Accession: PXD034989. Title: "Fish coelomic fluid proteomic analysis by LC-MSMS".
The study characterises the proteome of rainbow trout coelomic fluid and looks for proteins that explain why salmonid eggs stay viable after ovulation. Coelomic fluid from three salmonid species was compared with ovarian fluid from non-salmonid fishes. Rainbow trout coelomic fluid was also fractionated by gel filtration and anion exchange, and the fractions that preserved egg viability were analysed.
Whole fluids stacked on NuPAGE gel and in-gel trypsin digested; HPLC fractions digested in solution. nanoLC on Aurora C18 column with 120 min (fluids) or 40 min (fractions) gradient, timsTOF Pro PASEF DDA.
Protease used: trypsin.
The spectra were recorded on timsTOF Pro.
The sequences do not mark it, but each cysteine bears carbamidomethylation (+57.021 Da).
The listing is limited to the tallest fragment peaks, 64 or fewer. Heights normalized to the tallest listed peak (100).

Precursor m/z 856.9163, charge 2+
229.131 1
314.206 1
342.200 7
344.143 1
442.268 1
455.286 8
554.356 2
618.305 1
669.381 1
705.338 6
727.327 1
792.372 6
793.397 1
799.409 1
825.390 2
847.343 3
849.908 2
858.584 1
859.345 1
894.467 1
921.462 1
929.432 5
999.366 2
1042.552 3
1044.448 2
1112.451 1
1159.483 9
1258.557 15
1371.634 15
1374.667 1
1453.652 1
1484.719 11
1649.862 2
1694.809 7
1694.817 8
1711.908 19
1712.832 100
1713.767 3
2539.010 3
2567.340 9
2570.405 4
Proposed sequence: DIILVDDHSSNEDLK
Confidence: 99%
PTMs: none; Elemental formula: C72H117N19O29; Precursor mass error: -4.9 ppm; Observed mass: 1711.818 Da
Fragment annotation:
229.131 1 n/a
314.206 1 a3
342.200 7 b3
344.143 1 n/a
442.268 1 n/a
455.286 8 b4
554.356 2 b5
618.305 1 y5
669.381 1 b6
705.338 6 y6
727.327 1 b13(2+)
792.372 6 y7
793.397 1 n/a
799.409 1 y14(2+)
825.390 2 n/a
847.343 3 n/a
849.908 2 n/a
858.584 1 n/a
859.345 1 n/a
894.467 1 n/a
921.462 1 b8
929.432 5 y8
999.366 2 n/a
1042.552 3 n/a
1044.448 2 y9
1112.451 1 n/a
1159.483 9 y10
1258.557 15 y11
1371.634 15 y12
1374.667 1 n/a
1453.652 1 b13
1484.719 11 y13
1649.862 2 n/a
1694.809 7 n/a
1694.817 8 n/a
1711.908 19 n/a
1712.832 100 precursor
1713.767 3 n/a
2539.010 3 n/a
2567.340 9 n/a
2570.405 4 n/a